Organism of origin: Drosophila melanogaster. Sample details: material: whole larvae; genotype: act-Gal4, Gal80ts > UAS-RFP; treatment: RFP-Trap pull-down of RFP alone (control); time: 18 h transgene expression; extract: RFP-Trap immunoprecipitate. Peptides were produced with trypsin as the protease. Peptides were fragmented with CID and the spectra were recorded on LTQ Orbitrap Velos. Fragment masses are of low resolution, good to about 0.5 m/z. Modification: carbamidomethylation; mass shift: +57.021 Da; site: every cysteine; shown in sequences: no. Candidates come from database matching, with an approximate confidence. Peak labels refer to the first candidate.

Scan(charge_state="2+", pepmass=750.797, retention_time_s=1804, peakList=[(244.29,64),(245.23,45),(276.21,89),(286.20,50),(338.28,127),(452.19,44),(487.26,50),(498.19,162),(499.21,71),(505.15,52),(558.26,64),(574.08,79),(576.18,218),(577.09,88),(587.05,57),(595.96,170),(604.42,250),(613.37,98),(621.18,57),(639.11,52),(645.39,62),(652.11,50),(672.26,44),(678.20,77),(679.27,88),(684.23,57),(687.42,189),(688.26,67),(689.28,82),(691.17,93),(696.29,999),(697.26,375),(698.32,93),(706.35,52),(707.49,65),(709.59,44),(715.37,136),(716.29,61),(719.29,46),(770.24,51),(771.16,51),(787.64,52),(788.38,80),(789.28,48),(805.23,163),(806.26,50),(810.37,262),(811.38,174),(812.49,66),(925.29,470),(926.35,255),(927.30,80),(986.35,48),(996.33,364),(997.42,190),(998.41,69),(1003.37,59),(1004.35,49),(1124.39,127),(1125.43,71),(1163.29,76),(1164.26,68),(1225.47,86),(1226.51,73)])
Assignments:
y_2+ +YR: 338.28
y_3+ +C: 498.19
y_5+ +PT: 696.29
y_6+ +N: 810.37
y_7+ +D: 925.29
y_8+ +A: 996.33
y_9+ +Q: 1124.39
y_10+ +T: 1225.47
y_10++: 613.37
b_2+ +DC: 276.21
b_4+ +TQ: 505.15
b_5+ +A: 576.18
b_6+ +D: 691.17
b_7+ +N: 805.23
b_9+ +PT: 1003.37
b_10+ +C: 1163.29
y_5-H2O+: 678.20
y_5-NH3+: 679.27
y_10-H2O++: 604.42
b_4-H2O+: 487.26
b_5-H2O+: 558.26
b_9-NH3+: 986.35
y_3+ iso1: 499.21
b_5+ iso1: 577.09
y_5+ iso1: 697.26
b_7+ iso1: 806.26
y_6+ iso1: 811.38
y_7+ iso1: 926.35
y_8+ iso1: 997.42
y_9+ iso1: 1125.43
b_10+ iso1: 1164.26
y_10+ iso1: 1226.51
Putative peptide: DCTQADNPTCYR
Estimated confidence: high
Also possible: none found
Monoisotopic mass: 1499.5769 Da
Explained intensity: 71%
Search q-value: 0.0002
Protein: CCHC-type zinc finger nucleic acid binding protein (CNBP, Q8T8R1)
Organism: Drosophila melanogaster
Neutral mass: 1499.579 Da
Order not shown by the fragments: D1-C2, P8-T9, Y11-R12